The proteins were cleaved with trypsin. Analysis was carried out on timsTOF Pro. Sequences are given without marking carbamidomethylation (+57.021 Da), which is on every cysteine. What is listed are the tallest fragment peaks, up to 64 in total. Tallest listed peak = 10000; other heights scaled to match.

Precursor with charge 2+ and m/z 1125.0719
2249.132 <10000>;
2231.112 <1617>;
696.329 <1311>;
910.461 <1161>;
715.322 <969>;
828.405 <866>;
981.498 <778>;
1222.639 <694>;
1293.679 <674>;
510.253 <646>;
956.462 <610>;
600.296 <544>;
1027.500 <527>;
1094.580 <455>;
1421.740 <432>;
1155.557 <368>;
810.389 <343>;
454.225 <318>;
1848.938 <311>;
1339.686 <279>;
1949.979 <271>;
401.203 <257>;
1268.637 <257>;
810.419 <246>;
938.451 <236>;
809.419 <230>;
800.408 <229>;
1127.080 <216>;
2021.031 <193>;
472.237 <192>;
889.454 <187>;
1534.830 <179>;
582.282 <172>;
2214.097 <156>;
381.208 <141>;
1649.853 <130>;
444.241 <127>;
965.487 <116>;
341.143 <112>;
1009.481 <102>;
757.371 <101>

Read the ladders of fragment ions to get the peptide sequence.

The precursor, m/z 1125.0719 with charge state 2+, has neutral mass 2248.129 Da.

y ladder, starting at 19.018 for water plus a proton, read from the C-terminus:
y ion 381.208: +362.190 = a stretch of undetermined residues
y ion 510.253: +129.045 = E
y ion 696.329: +186.076 = W
y ion 809.419: +113.090 = L/I
y ion 910.461: +101.042 = T
y ion 981.498: +71.037 = A
y ion 1094.580: +113.082 = L/I
y ion 1222.639: +128.059 = Q
y ion 1293.679: +71.040 = A
y ion 1421.740: +128.061 = Q
y ion 1534.830: +113.090 = L/I
y ion 1649.853: +115.023 = D
y ion 1848.938: +199.085 = a gap (could be A + Q, in either order)
y ion 1949.979: +101.041 = T
y ion 2021.031: +71.052 = A
From the last y ion up to MH+: 228.11 = a gap (could be D + L/I, or E + V, or M + P, or N + N, in either order)

b-ion series, N-terminus onward, starting at 1.007 (a proton):
b ion 401.203: +400.196 = a stretch of undetermined residues
b ion 472.237: +71.034 = A
b ion 600.296: +128.059 = Q
b ion 715.322: +115.026 = D
b ion 828.405: +113.083 = L/I
b ion 956.462: +128.057 = Q
b ion 1027.500: +71.038 = A
b ion 1155.557: +128.057 = Q
b ion 1268.637: +113.080 = L/I
b ion 1339.686: +71.049 = A

These steps get as far as [228.11]ATAQDLQAQLATLWE[362.190], leaving the gaps open. Leu and Ile weigh the same, so both are written L.

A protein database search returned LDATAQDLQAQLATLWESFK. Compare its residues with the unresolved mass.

Gap 228.11 -> LD (228.111)
Gap 362.190 -> SFK (362.195)
Whole peptide: calculated 2248.138 Da, measured 2248.129.

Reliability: 0.99
Peak labels:
381.208,y3
510.253,y4
696.329,y5
809.419,y6
910.461,y7
981.498,y8
1094.580,y9
1222.639,y10
1293.679,y11
1421.740,y12
1534.830,y13
1649.853,y14
889.454,y15++
1848.938,y16
1949.979,y17
2021.031,y18
401.203,b4
472.237,b5
600.296,b6
715.322,b7
828.405,b8
956.462,b9
1027.500,b10
1155.557,b11
1268.637,b12
1339.686,b13
454.225,b5-H2O
582.282,b6-H2O
810.389,b8-H2O
938.451,b9-H2O
1009.481,b10-H2O
444.241,a5
800.408,a8
2249.132,precursor